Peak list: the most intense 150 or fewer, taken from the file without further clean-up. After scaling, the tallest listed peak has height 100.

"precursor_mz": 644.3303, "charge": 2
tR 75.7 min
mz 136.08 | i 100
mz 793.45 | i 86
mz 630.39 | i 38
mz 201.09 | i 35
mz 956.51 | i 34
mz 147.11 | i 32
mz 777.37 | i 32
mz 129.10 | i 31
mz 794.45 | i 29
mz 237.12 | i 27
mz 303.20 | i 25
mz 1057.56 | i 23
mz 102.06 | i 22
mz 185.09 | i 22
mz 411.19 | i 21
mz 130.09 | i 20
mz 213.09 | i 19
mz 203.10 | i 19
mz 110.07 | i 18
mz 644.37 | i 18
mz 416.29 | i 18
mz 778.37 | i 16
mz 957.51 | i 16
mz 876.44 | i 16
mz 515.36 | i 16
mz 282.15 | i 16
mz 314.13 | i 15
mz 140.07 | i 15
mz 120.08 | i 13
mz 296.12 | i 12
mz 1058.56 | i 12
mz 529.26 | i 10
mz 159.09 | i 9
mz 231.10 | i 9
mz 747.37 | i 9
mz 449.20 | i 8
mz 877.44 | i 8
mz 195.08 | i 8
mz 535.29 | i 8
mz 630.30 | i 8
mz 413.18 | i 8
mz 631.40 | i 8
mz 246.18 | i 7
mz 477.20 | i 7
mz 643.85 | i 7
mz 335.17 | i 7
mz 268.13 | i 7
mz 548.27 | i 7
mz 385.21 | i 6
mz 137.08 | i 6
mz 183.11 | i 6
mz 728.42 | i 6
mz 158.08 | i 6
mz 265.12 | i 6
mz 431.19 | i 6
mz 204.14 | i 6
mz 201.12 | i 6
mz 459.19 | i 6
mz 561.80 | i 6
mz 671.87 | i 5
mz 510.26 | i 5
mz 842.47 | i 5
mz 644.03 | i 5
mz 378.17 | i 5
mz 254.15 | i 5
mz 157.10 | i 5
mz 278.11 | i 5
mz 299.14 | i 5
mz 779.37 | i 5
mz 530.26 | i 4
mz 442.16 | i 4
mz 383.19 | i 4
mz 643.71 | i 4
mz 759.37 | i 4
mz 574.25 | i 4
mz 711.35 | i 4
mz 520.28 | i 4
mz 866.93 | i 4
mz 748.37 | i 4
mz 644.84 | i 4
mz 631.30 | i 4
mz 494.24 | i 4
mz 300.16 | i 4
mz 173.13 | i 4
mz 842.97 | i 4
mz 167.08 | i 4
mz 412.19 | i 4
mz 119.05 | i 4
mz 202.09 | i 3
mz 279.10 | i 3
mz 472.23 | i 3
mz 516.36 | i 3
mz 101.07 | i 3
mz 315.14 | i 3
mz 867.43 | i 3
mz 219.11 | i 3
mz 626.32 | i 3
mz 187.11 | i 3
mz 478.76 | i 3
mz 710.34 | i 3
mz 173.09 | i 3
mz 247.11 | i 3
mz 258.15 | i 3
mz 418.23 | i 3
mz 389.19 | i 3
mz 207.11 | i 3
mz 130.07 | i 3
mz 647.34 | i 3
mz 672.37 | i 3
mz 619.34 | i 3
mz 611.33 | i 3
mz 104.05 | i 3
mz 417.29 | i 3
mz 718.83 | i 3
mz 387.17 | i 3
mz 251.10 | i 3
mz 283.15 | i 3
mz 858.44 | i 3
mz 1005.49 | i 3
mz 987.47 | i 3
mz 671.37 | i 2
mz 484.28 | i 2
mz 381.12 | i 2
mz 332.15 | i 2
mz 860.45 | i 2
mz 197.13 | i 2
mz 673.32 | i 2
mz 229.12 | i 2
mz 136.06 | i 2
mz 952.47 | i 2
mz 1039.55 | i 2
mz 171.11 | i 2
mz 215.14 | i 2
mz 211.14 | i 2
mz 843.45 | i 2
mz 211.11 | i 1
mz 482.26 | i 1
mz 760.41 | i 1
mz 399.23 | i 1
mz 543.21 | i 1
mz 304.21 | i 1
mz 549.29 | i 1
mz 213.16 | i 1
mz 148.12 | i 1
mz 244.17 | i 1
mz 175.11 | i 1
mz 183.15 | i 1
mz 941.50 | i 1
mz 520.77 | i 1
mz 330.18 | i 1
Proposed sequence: ETTYYDVLGVK, 99%
Mods: none; Elemental formula: C59H90N12O20; Share of listed intensity explained: 49%; Bonds covered: 8 of 10; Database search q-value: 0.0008; Protein: DnaJ homolog subfamily A member 1 (Dnaja1, P63037); Protein positions: 4-14; Observed mass: 1286.646 Da
Fragment annotation:
147.11  y1
246.18  y2
303.20  y3
416.29  y4
515.36  y5
793.45  y7
956.51  y8
478.76  y8++
1057.56  y9
231.10  b2
332.15  b3
129.10  y1-H2O
130.09  y1-NH3
1039.55  y9-H2O
520.28  y9-H2O++
520.77  y9-NH3++
213.09  b2-H2O
314.13  b3-H2O
477.20  b4-H2O
102.06  a1
203.10  a2
157.10  GV internal
171.11  LG internal
213.16  VL internal
237.12  TY-CO internal
247.11  TY-H2O internal
251.10  YD-CO internal
265.12  TY internal
279.10  YD internal
378.17  YDV internal
385.21  DVLG internal
442.16  YYD internal
543.21  TYYD internal
136.08  imm(Y)
137.08  imm(Y) M+1
148.12  y1 M+1
304.21  y3 M+1
417.29  y4 M+1
516.36  y5 M+1
794.45  y7 M+1
957.51  y8 M+1
1058.56  y9 M+1

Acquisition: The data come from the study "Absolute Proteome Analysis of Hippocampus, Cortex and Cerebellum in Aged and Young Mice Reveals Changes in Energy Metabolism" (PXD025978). The sample was sourced from Mus musculus. Proteins were digested with trypsin. Instrument: Q Exactive HF, HCD.